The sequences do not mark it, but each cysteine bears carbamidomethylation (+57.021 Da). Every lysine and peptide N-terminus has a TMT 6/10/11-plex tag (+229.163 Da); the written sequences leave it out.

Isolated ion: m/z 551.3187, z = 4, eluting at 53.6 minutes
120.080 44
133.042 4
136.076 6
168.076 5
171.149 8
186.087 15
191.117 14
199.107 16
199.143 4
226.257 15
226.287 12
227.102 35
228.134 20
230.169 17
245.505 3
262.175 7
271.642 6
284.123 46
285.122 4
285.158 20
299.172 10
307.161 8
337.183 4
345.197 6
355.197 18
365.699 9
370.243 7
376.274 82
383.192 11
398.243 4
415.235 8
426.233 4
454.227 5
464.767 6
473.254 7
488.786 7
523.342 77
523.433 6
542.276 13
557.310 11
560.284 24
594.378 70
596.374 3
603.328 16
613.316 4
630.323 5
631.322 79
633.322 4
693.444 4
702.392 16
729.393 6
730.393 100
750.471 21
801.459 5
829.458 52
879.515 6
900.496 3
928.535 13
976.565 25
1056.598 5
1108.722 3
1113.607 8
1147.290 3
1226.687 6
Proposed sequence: DQSAVVVQGLPEGVAFK, near certain
Modified residues: only the fixed ones | Molecular formula: C94[13C]8H166N22[15N]2O29 | Calculated mass: 2201.2462 Da | Error: -0.2 ppm | Matched intensity: 82% | Protein match: General transcription factor II-I (GTF2I, P78347) | Location: 144-160 | Measured neutral mass: 2201.246 Da | Order not shown by the fragments: none
Ions assigned: 376.274: y1 | 523.342: y2 | 262.175: y2^2+ | 594.378: y3 | 693.444: y4 | 750.471: y5 | 879.515: y6 | 976.565: y7 | 488.786: y7^2+ | 345.197: b1 | 473.254: b2 | 560.284: b3 | 631.322: b4 | 730.393: b5 | 829.458: b6 | 928.535: b7 | 1056.598: b8 | 1113.607: b9 | 1226.687: b10 | 542.276: b3-18 | 613.316: b4-18 | 603.328: a4 | 702.392: a5 | 801.459: a6 | 171.149: internal-VV-28 | 186.087: internal-QG | 199.107: internal-PE-28 | 199.143: internal-VV | 227.102: internal-PE | 228.134: internal-VQ | 284.123: internal-PEG | 299.172: internal-QGL | 383.192: internal-PEGV | 454.227: internal-PEGVA | 120.080: immonium F | 230.169: whole tag

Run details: The sample was sourced from Homo sapiens. The sample: strain: SaOS-2; material: osteosarcoma cells; tmt mix: MST4 overexpression and empty vector control, three replicates each. The peptides come from proteins digested with trypsin. Mass spectrometer: Orbitrap Fusion. Fragmentation method: HCD.